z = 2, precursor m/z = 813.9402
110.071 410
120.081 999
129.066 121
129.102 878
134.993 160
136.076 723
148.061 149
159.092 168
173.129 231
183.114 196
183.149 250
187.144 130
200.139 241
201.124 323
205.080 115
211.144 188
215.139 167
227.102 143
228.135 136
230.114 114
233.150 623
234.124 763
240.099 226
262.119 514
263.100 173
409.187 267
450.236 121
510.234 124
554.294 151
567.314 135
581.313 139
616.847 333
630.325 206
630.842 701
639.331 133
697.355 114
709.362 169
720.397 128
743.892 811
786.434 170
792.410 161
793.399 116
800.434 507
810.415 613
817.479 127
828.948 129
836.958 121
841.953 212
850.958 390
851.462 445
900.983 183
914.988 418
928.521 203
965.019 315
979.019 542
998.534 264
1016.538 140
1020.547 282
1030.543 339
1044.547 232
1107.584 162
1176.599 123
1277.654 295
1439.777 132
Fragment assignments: y2 at 233.150, b2 at 262.119, b3 at 409.187, b4 at 510.234, b6 at 709.362, b7 at 810.415, b9 at 1020.547, b10 at 1107.584, b10^2 at 554.294, y2-18 at 215.139, b7-18 at 792.410, b11-18 at 1176.599, b12-18 at 1277.654, b12-18^2 at 639.331, a2 at 234.124, Imm-F at 120.081
What it could be:
* NFFTKATPLSSTVTL, 99%
Modified residues: none
Formula: C75H119N17O23
Calculated mass: 1625.8665 Da
Precursor mass error: -0.4 ppm
Backbone bonds with an ion: 8 of 14
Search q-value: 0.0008
Organism: Homo sapiens
Neutral mass: 1625.866 Da
Order taken from the database: N1-F2, K5-A6, P8-L9, S11-V13, T14-L15

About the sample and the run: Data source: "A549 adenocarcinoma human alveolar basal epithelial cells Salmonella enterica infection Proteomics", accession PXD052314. The study's record names Escherichia coli and Homo sapiens. The study asks whether proteasome-derived peptides act as antimicrobial defense peptides and how proteasome composition changes during bacterial infection. A549 lung epithelial cells were infected with Salmonella enterica for 1 or 4 hours in triplicate and analysed by whole-cell shotgun proteomics, peptidomics of proteasome-derived peptides (MAPP) and proteasome pull-down proteomics. No digest: the peptides were measured without adding a protease. Instrument: Orbitrap Exploris 480; fragmentation: HCD.